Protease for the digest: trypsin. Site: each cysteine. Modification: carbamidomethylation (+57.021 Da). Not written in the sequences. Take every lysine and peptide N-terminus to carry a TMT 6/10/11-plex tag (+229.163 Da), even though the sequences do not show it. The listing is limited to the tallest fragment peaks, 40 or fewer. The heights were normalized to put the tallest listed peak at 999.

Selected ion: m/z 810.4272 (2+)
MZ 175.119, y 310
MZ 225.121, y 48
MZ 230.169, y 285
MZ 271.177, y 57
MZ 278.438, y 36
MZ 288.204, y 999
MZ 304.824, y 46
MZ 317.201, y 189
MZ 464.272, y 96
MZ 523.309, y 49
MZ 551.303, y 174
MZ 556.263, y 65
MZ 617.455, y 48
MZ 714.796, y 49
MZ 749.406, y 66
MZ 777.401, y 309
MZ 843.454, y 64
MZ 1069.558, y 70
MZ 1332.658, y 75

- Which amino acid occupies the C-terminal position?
  Residue: arginine (R).

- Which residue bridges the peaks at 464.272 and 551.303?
  The spacing comes out at 87.031. That corresponds to serine (S), residue mass 87.032.

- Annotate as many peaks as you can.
  175.119: y1 +R | 288.204: y2 +I | 843.454: y7 | 1069.558: y9 +PE | 317.201: b1 +S | 464.272: b2 +F | 551.303: b3 +S | 777.401: b5 +PE | 1332.658: b10 | 271.177: y2-NH3 | 523.309: a3 | 749.406: a5 | 556.263: internal PTLED | 230.169: cleaved tag

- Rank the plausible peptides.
  SFSPEPTLEDIR (prob. 0.99)

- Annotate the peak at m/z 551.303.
  The ion b3 accounts for m/z 551.303: the first 3 residues (SFS), charge 1+.